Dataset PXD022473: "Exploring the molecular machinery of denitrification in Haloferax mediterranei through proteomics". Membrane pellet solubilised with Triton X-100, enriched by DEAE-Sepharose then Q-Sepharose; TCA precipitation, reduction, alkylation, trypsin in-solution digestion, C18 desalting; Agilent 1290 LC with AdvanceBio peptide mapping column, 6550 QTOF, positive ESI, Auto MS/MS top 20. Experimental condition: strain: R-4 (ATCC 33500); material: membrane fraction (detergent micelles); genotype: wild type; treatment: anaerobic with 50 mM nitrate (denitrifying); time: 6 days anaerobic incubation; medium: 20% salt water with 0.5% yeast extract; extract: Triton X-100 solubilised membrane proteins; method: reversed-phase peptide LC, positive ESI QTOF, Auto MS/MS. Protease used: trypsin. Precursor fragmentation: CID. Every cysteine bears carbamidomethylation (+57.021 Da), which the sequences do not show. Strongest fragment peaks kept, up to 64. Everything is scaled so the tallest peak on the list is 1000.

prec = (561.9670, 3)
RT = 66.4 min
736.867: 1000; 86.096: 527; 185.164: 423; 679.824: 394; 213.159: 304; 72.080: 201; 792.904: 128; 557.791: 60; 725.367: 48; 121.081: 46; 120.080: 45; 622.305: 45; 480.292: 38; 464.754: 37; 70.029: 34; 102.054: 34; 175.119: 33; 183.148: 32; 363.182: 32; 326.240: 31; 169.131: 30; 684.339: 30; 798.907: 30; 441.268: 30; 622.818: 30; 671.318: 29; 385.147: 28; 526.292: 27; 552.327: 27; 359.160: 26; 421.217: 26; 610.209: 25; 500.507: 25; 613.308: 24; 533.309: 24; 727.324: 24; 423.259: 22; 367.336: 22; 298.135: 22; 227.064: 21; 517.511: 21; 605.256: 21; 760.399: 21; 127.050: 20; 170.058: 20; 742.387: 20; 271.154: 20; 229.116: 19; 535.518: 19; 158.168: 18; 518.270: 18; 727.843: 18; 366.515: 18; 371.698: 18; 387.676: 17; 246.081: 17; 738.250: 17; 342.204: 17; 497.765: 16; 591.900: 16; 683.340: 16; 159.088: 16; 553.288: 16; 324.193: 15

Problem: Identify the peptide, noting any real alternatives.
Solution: VLLDEWSVPEANRR (confidence 0.99)

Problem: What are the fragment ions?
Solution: {"72.080": "Imm-V", "86.096": "Imm-L/I", "102.054": "Imm-E", "175.119": "y1", "185.164": "a2", "213.159": "b2", "229.116": "int(LD)", "298.135": "int(PEA)", "326.240": "b3", "363.182": "y6-NH3++", "371.698": "y6++", "423.259": "b4-H2O", "441.268": "b4", "464.754": "y8++", "557.791": "y9++", "613.308": "y10-H2O++", "622.305": "y10++", "671.318": "y11-NH3++", "679.824": "y11++", "725.367": "y6-NH3", "727.843": "y12-NH3++", "742.387": "y6", "792.904": "y13++"}

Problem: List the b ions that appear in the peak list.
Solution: b2, b3 and b4.

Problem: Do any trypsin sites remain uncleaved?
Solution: 1: after R13.